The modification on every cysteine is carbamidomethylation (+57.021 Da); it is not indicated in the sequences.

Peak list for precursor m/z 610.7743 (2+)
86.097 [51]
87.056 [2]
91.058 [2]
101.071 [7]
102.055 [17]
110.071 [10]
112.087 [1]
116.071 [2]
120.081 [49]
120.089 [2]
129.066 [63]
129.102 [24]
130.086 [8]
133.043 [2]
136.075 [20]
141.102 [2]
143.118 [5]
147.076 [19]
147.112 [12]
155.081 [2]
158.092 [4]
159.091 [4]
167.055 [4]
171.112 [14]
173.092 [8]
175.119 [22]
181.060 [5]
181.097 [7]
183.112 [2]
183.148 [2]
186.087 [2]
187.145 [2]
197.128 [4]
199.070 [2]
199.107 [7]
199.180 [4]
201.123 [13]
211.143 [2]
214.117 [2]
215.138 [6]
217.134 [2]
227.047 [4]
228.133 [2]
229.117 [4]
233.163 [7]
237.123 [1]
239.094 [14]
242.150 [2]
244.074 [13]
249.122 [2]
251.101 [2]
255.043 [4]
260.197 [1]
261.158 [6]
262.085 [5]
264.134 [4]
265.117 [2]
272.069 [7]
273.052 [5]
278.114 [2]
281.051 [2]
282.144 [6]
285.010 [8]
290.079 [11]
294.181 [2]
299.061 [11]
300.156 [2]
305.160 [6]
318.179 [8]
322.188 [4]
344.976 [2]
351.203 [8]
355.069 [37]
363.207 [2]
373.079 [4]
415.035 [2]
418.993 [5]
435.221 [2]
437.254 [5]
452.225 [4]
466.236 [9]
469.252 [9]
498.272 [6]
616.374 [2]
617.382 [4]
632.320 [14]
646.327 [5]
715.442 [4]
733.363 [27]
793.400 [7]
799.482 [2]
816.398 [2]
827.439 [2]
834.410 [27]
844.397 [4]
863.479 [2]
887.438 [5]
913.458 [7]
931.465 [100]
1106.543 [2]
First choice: ECPTTYFFR 99%
Mods: only the fixed ones
Formula: C56H77N13O16S
Share of listed intensity explained: 41%
Bonds covered: 7 of 8
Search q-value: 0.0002
Protein's organism: Mytilus edulis
Neutral mass: 1219.534 Da
Order taken from the database: E1-C2
Explained peaks: 102.055 a1 | 112.087 imm(R-NH3) | 120.081 imm(F) | 133.043 imm(C(cam)) | 136.075 imm(Y) | 158.092 y1-NH3 | 175.119 y1 | 262.085 a2 | 272.069 b2-H2O | 282.144 int(PTT-H2O) | 290.079 b2 | 300.156 int(PTT) | 305.160 y2-NH3 | 322.188 y2 | 452.225 y3-NH3 | 466.236 y7 2+ | 469.252 y3 | 632.320 y4 | 733.363 y5 | 816.398 y6-H2O | 834.410 y6 | 913.458 y7-H2O | 931.465 y7

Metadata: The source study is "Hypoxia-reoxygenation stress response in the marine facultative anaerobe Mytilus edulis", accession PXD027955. The biological material was derived from Mytilus edulis. Sample conditions: material: digestive gland mitochondria; extract: phosphoprotein enrichment; treatment: hypoxia-reoxygenation (10 min anoxia, 15 min reoxygenation). For digestion, trypsin was used. Acquisition was done on Q Exactive.